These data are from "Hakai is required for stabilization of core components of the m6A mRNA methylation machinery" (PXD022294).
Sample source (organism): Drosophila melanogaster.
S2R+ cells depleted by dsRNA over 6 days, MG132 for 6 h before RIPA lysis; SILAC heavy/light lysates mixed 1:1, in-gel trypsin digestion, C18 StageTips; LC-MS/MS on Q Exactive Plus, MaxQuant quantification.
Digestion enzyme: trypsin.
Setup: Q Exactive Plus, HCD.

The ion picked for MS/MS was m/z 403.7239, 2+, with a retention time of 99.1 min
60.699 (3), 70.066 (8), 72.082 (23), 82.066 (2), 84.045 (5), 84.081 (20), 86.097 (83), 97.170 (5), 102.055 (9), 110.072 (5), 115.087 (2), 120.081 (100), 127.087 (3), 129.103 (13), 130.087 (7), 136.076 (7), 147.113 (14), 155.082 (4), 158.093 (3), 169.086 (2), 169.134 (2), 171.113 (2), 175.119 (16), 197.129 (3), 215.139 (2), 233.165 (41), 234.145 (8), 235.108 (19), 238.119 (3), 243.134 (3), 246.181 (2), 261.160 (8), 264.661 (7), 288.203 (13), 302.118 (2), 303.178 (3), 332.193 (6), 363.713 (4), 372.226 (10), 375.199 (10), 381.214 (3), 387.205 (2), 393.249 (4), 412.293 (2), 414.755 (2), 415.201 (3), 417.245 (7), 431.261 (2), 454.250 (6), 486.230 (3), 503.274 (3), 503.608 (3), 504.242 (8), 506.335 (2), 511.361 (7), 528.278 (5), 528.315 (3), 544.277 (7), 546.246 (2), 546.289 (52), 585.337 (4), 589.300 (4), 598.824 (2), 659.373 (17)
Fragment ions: 72.082: imm V; 84.045: imm E-H2O; 84.081: imm K-NH3; 86.097: imm L/I; 102.055: imm E; 120.081: imm F; 129.103: y1-H2O; 130.087: y1-NH3; 147.113: y1; 233.165: a2; 261.160: b2; 417.245: b4; 528.278: b5-H2O; 546.289: b5
Best match: IFGVENK 65%
Precursor neutral mass: 805.433 Da